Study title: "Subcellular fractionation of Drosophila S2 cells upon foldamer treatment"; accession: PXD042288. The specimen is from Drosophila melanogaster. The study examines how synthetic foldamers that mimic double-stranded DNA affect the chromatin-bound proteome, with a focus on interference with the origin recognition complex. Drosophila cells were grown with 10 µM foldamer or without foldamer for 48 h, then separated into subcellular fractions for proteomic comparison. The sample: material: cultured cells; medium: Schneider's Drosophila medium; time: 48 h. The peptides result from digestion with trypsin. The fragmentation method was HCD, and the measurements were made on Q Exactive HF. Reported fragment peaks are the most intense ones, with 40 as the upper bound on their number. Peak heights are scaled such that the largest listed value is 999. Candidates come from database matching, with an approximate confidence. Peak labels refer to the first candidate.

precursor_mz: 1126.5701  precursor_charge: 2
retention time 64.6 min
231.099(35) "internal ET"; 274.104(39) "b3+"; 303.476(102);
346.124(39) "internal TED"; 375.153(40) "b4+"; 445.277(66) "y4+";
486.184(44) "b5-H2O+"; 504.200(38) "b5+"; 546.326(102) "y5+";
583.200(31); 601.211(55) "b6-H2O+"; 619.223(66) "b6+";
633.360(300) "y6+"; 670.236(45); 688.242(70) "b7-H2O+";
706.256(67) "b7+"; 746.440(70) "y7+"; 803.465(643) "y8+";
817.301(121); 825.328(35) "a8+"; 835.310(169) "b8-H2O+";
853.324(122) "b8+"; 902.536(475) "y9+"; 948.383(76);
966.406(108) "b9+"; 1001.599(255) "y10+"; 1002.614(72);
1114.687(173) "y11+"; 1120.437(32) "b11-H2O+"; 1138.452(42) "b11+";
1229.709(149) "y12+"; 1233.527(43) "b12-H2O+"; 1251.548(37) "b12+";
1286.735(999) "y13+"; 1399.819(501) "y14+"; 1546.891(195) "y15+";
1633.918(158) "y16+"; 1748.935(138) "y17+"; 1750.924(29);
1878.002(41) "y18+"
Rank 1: SGETEDSFIGDLVVGLSTGQIK
Confidence: very high
Other possibilities: none
Chemical formula: C97H158N24O37; Intensity explained: 92%; Cleavages seen: 16 of 21; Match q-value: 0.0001